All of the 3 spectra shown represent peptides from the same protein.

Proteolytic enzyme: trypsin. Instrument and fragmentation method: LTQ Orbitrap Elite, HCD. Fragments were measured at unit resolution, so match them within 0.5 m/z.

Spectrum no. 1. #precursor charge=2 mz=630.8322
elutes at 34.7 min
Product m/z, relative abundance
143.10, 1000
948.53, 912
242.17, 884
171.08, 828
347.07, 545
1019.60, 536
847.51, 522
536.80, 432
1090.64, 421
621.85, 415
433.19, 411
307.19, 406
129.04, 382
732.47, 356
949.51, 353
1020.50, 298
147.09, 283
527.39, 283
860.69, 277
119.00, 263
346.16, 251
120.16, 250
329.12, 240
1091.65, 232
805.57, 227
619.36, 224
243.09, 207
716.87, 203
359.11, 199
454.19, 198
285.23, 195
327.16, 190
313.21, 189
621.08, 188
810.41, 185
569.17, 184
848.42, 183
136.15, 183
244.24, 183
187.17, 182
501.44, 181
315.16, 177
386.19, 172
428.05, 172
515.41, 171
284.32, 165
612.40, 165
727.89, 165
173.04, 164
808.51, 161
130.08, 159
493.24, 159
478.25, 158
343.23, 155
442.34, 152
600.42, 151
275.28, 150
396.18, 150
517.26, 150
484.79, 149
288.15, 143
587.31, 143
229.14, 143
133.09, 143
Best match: GLAATDLWSAQK
Confidence in the match: near certain
Assignments: 147.09 [y1], 275.28 [y2], 346.16 [y3], 433.19 [y4], 619.36 [y5], 732.47 [y6], 847.51 [y7], 948.53 [y8], 1019.60 [y9], 1090.64 [y10], 171.08 [b2], 242.17 [b3], 313.21 [b4], 129.04 [y1-H2O], 329.12 [y3-NH3], 396.18 [b5-H2O], 810.41 [b8-H2O], 143.10 [a2], 285.23 [a4], 386.19 [a5], 621.85 [parent-H2O^2+], 848.42 [y7 isotope], 949.51 [y8 isotope], 1020.50 [y9 isotope], 1091.65 [y10 isotope]

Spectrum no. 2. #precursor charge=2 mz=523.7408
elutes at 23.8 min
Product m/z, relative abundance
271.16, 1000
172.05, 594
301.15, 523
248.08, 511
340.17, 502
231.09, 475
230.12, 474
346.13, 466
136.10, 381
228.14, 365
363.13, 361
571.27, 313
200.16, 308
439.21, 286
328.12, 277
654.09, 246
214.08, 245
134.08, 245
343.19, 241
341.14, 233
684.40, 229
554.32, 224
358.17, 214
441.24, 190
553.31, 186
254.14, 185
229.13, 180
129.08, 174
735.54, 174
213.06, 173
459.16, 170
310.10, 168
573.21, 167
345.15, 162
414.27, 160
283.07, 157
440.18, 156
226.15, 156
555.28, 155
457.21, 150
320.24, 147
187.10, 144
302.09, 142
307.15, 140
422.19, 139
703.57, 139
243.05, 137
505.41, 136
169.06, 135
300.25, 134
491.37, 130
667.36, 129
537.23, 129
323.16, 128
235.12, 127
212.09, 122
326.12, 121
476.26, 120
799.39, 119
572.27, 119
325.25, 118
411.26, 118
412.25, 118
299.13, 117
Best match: NGVSVNIDND
Confidence in the match: near certain
Assignments: 134.08 [y1], 248.08 [y2], 363.13 [y3], 476.26 [y4], 172.05 [b2], 271.16 [b3], 358.17 [b4], 457.21 [b5], 571.27 [b6], 684.40 [b7], 799.39 [b8], 231.09 [y2-NH3], 345.15 [y3-H2O], 346.13 [y3-NH3], 459.16 [y4-NH3], 573.21 [y5-NH3], 254.14 [b3-NH3], 340.17 [b4-H2O], 439.21 [b5-H2O], 553.31 [b6-H2O], 667.36 [b7-NH3], 243.05 [a3]

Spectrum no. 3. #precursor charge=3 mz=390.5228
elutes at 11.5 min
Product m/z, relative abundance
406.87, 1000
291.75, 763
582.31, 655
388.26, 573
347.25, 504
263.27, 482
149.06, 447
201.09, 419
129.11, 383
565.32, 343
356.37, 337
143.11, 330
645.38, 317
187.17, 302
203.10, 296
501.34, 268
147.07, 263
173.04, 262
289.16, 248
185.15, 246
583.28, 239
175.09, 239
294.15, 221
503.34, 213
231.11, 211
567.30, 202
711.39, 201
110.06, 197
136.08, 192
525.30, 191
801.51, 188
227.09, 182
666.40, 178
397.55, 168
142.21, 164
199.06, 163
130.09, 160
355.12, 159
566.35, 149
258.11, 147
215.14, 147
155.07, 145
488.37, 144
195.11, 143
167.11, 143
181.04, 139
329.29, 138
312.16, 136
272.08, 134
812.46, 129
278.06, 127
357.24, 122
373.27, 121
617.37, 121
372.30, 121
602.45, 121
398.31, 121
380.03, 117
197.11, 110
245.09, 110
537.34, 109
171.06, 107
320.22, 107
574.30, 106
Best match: EDITEGHVNR
Confidence in the match: near certain
Assignments: 175.09 [y1], 289.16 [y2], 388.26 [y3], 525.30 [y4], 263.27 [y4^2+], 582.31 [y5], 291.75 [y5^2+], 711.39 [y6], 356.37 [y6^2+], 812.46 [y7], 406.87 [y7^2+], 245.09 [b2], 645.38 [b6], 227.09 [b2-H2O], 110.06 [Imm-H], 583.28 [y5 isotope]

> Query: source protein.
Major tropism determinant N-terminal domain-containing protein (Ccel_1095, B8HZV4, Ruminiclostridium cellulolyticum).

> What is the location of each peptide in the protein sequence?
EDITEGHVNR (116-125), GLAATDLWSAQK (155-166), NGVSVNIDND (310-319).

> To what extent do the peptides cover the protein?
covered=32; length=341 residues; coverage=9%